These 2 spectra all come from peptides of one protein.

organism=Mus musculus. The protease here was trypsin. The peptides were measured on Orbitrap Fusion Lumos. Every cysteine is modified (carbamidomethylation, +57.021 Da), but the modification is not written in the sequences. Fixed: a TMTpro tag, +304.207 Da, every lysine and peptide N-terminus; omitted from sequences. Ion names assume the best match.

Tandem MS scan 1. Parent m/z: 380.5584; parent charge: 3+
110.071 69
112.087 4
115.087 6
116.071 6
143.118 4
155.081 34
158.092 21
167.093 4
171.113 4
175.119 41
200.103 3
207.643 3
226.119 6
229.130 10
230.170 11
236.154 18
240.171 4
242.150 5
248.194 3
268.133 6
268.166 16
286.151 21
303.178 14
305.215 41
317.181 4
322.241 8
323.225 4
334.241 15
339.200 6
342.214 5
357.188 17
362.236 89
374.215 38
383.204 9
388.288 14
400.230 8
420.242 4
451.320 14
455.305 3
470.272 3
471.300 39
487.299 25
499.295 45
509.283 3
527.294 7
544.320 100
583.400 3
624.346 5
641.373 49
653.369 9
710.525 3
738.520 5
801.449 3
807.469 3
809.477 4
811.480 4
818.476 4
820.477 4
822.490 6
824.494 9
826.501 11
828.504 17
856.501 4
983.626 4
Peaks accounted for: 110.071 -> imm(H); 112.087 -> imm(R-NH3); 143.118 -> GL-CO internal; 155.081 -> PG internal; 158.092 -> y1-NH3; 171.113 -> GL internal; 175.119 -> y1; 200.103 -> AGA internal; 229.130 -> y2-NH3; 242.150 -> GLA internal; 268.166 -> PGL internal; 286.151 -> y3-NH3; 303.178 -> y3; 305.215 -> cleaved tag; 334.241 -> a1; 339.200 -> PGLA internal; 357.188 -> y4-NH3; 362.236 -> b1; 374.215 -> y4; 470.272 -> y5-NH3; 471.300 -> a2; 487.299 -> y5; 499.295 -> b2; 527.294 -> y6-NH3; 544.320 -> y6; 624.346 -> y7-NH3; 641.373 -> y7; 653.369 -> b4
Peptide: GHPGLAGAR (99%)

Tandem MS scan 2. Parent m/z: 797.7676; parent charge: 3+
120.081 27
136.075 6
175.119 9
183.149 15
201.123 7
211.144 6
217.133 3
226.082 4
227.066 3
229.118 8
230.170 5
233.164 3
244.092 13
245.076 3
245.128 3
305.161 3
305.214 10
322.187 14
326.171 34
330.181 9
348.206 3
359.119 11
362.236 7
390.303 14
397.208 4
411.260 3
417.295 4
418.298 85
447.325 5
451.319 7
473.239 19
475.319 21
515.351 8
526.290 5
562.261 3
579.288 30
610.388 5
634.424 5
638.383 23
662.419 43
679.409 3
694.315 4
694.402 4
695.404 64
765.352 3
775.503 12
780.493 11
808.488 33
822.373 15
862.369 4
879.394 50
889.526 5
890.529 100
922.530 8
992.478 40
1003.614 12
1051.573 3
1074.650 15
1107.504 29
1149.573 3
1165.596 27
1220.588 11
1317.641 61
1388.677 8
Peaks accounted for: 120.081 -> imm(F); 175.119 -> y1; 183.149 -> PL-CO internal; 201.123 -> LD-CO internal; 211.144 -> PL internal; 217.133 -> PF-CO internal; 229.118 -> LD internal; 244.092 -> DQ internal; 245.128 -> PF internal; 305.161 -> y2-NH3; 305.214 -> cleaved tag; 322.187 -> y2; 326.171 -> PLD internal; 390.303 -> a1; 397.208 -> DIAP internal; 418.298 -> b1; 473.239 -> PFLD internal; 515.351 -> b2; 562.261 -> y4-NH3; 579.288 -> y4; 634.424 -> a3; 662.419 -> b3; 694.315 -> y5; 765.352 -> y6; 775.503 -> b4; 822.373 -> y7; 862.369 -> y8-NH3; 879.394 -> y8; 890.529 -> b5; 992.478 -> y9; 1003.614 -> b6; 1074.650 -> b7; 1107.504 -> y10; 1220.588 -> y11; 1317.641 -> y12; 1388.677 -> y13
Peptide: LPFLDIAPLDIGGADQEFR (99%)

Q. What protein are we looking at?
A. Collagen alpha-2(I) chain (Col1a2, Q01149).

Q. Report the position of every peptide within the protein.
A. GHPGLAGAR (517-525), LPFLDIAPLDIGGADQEFR (1345-1363).

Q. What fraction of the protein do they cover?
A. 28 of 1372 residues covered (2%).